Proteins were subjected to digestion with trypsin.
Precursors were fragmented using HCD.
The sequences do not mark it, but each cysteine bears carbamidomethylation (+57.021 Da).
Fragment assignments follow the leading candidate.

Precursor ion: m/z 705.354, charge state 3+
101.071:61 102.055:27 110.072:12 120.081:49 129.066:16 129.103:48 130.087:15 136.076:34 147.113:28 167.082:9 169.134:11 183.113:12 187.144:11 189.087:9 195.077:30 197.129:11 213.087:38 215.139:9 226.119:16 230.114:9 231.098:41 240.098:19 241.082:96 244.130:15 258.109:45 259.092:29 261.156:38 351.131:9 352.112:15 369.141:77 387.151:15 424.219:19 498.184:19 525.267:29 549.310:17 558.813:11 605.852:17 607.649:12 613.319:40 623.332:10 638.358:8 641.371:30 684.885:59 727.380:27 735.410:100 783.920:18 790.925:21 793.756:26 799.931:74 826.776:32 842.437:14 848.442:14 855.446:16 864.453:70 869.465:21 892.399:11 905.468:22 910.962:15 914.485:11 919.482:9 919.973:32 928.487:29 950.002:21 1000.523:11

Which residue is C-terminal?
Lysine (K)

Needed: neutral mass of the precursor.
By the relation M = (m/z − 1.00728) × 3, M is 2113.040 Da.

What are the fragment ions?
147.113 [y1], 261.156 [y2], 424.219 [y3], 525.267 [y4], 638.358 [y5], 842.437 [y7], 549.310 [y9^2], 605.852 [y10^2], 641.371 [y11^2], 684.885 [y12^2], 735.410 [y13^2], 799.931 [y14^2], 864.453 [y15^2], 928.487 [y16^2], 259.092 [b2], 387.151 [b3], 129.103 [y1-18], 130.087 [y1-17], 244.130 [y2-17], 790.925 [y14-18^2], 855.446 [y15-18^2], 919.482 [y16-18^2], 919.973 [y16-17^2], 241.082 [b2-18], 369.141 [b3-18], 498.184 [b4-18], 102.055 [a1], 231.098 [a2], 187.144 [int IT-28], 189.087 [int TS], 197.129 [int IT-18], 215.139 [int IT], 230.114 [int EQ-28], 240.098 [int EQ-18], 258.109 [int EQ], 101.071 [immonium Q], 120.081 [immonium F], 136.076 [immonium Y]

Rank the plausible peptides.
EEQEETSAIRVGFITYNK - 99%

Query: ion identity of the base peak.
The peak at m/z 735.410 comes from y13^2, that is, the last 13 residues (TSAIRVGFITYNK), charge 2+.

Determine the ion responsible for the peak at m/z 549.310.
That peak, m/z 549.310, is y9^2: the last 9 residues (RVGFITYNK), charge 2+.